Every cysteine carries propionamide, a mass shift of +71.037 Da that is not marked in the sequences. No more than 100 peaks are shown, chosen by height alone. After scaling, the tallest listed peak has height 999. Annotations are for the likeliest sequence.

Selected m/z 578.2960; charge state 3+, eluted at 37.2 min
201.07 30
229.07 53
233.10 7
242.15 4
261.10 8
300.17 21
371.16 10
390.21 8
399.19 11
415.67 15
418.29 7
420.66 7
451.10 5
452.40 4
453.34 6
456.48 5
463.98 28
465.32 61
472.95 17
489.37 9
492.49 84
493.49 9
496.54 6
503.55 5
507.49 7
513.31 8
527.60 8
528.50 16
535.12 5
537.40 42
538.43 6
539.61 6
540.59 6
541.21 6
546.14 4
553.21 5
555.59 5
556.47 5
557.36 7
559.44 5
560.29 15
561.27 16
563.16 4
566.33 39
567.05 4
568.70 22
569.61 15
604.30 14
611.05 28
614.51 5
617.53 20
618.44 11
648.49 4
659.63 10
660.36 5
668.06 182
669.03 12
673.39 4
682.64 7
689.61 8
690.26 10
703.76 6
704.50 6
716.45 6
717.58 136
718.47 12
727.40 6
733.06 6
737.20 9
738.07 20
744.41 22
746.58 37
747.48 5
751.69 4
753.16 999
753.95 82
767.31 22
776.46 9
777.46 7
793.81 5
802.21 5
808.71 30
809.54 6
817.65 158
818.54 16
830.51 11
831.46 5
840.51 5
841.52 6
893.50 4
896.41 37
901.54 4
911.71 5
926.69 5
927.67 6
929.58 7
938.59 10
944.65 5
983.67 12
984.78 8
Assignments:
537.40,y9++
611.05,y10++ +F
668.06,y11++ +N
717.58,y12++ +V
753.16,y13++ +A
817.65,y14++ +E
229.07,b2 +VE
300.17,b3 +A
463.98,y8-H2O++
201.07,a2
Likeliest peptide: VEAVNFENPETIKDK
Confidence in the match: very strong
PTMs: none
Calculated monoisotopic mass: 1731.8679 Da
Bonds covered: 6 of 14
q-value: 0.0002
Neutral mass: 1731.866 Da

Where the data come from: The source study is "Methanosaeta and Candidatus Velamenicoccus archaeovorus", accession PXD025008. Digestion enzyme: trypsin. MS/MS on LTQ Orbitrap Velos, fragmentation by CID. The fragment scans are low resolution (about ±0.5 m/z).